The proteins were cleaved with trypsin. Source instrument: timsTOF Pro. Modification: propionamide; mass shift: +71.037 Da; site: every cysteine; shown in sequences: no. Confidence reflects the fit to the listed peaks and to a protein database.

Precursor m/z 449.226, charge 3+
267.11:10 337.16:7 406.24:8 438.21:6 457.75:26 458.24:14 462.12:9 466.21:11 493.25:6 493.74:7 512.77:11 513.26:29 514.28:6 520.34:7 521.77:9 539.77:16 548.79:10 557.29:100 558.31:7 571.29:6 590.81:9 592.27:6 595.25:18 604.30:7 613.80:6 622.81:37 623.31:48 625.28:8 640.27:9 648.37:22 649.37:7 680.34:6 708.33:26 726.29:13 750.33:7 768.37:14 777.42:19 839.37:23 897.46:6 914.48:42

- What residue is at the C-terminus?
  K (lysine).

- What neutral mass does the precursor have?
  With 1.00728 as the proton mass, (m/z − 1.00728) × 3 = 1344.656 Da.

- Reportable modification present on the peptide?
  The answer is no.

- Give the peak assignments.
  y3 +MKK = 406.24; y5 +EL = 648.37; y6 +E = 777.42; y7 +H = 914.48; y7++ = 457.75; y8++ +Q = 521.77; y9++ +A = 557.29; y10++ +M = 622.81; y7-NH3 = 897.46; y8-H2O++ = 512.77; y8-NH3++ = 513.26; y9-NH3++ = 548.79; y10-H2O++ = 613.80; internal HE = 267.11; internal AQH = 337.16; y10++ isotope = 623.31

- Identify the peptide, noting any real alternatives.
  - TMAQHEELMKK, near certain

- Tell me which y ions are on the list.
  y3, y5, y6, y7, y8, y9 and y10.

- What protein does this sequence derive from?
  Nucleoprotein TPR (TPR, P12270), residues 1255 to 1265.

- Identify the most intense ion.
  The ion at m/z 557.29 is y9++, corresponding to the last 9 residues (AQHEELMKK), charge 2+.